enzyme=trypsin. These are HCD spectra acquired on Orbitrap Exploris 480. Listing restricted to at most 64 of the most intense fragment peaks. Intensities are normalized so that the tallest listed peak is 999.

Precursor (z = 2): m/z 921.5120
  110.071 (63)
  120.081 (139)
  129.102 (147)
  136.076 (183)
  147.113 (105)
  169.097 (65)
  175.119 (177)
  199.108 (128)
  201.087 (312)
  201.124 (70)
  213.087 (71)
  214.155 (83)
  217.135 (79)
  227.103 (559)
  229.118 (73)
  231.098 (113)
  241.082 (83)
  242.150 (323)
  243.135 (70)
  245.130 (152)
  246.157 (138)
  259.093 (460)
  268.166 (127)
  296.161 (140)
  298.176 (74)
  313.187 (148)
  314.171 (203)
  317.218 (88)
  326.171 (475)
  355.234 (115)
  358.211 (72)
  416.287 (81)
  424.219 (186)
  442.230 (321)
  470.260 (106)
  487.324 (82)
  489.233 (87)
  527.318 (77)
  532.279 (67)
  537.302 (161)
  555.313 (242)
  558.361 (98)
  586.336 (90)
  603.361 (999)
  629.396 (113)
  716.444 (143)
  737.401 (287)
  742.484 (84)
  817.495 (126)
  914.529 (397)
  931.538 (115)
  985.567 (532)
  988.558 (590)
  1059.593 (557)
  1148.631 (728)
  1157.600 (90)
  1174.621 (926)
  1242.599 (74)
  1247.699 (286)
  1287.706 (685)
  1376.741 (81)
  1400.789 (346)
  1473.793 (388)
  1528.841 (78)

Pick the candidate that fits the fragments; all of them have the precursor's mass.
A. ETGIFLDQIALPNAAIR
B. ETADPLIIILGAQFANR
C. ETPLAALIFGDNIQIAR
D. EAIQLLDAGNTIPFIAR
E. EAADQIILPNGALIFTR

Chosen: D (EAIQLLDAGNTIPFIAR).

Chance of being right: 0.99
Fragment annotation: 120.081 [F immonium]; 175.119 [y1]; 201.087 [b2]; 201.124 [int. LD-CO]; 214.155 [int. IQ-CO]; 217.135 [int. PF-CO]; 229.118 [int. LD]; 242.150 [int. IQ]; 245.130 [int. PF]; 246.157 [y2]; 296.161 [b3-H2O]; 313.187 [int. AIQ]; 314.171 [b3]; 355.234 [int. IQL]; 358.211 [int. IPF]; 424.219 [b4-H2O]; 442.230 [b4]; 470.260 [int. QLLD]; 527.318 [a5]; 537.302 [b5-H2O]; 555.313 [b5]; 586.336 [y5-NH3]; 603.361 [y5]; 716.444 [y6]; 817.495 [y7]; 931.538 [y8]; 988.558 [y9]; 1059.593 [y10]; 1157.600 [y11-NH3]; 1174.621 [y11]; 1287.706 [y12]; 1400.789 [y13]; 1528.841 [y14]